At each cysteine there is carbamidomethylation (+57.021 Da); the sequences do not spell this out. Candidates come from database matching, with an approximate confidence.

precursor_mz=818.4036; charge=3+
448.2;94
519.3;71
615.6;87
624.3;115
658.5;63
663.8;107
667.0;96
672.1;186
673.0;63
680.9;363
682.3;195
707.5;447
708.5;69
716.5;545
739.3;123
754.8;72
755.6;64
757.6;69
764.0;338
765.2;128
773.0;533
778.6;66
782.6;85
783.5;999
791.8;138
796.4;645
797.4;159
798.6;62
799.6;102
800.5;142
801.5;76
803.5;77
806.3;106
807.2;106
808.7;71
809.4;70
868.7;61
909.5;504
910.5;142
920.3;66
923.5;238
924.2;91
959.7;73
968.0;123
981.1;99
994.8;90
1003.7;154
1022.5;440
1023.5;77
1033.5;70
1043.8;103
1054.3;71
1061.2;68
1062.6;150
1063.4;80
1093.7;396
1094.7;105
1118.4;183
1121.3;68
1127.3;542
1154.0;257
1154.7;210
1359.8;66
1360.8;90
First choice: TVEYDPNRSANIALINYADGEK (99%)
Formula: C106H165N29O38 | Bond coverage: 13 of 21 | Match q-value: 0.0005 | Protein: Large ribosomal subunit protein uL2 (rplB, P42919) | Position in protein: 80-101 | Protein's organism: Bacillus subtilis | Specificity: one end was not made by the enzyme | Residues whose order the peaks leave open: T1-V2, E3-Y4, P6-N11, G20-E21
Peak annotations: 448.2 (y_4), 519.3 (y_5), 624.3 (b_11^2), 672.1 (b_12-H2O^2), 680.9 (b_12^2), 682.3 (y_6), 707.5 (b_13-H2O^2), 716.5 (b_13^2), 764.0 (b_14-H2O^2), 773.0 (b_14^2), 796.4 (y_7), 797.4 (y_7 13C), 909.5 (y_8), 910.5 (y_8 13C), 923.5 (y_17^2), 968.0 (b_17^2), 981.1 (y_18^2), 1003.7 (b_18^2), 1022.5 (y_9), 1023.5 (y_9 13C), 1061.2 (b_19^2), 1062.6 (b_9 or y_19^2), 1093.7 (y_10), 1094.7 (y_10 13C), 1127.3 (y_20^2), 1154.0 (b_21^2), 1360.8 (b_12)

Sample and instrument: Taxonomy: Bacillus subtilis subsp. subtilis str. 168. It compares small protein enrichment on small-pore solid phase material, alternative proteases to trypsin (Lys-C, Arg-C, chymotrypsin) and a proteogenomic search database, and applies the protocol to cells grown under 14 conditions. Recorded for this sample: strain: 168 trp+; material: cells (intracellular proteins); extract: Lys-C digest; method: LTQ Orbitrap Elite, CID. Protein digestion was performed with trypsin. Acquired with CID fragmentation. Expect fragment mass errors of up to 0.5 m/z.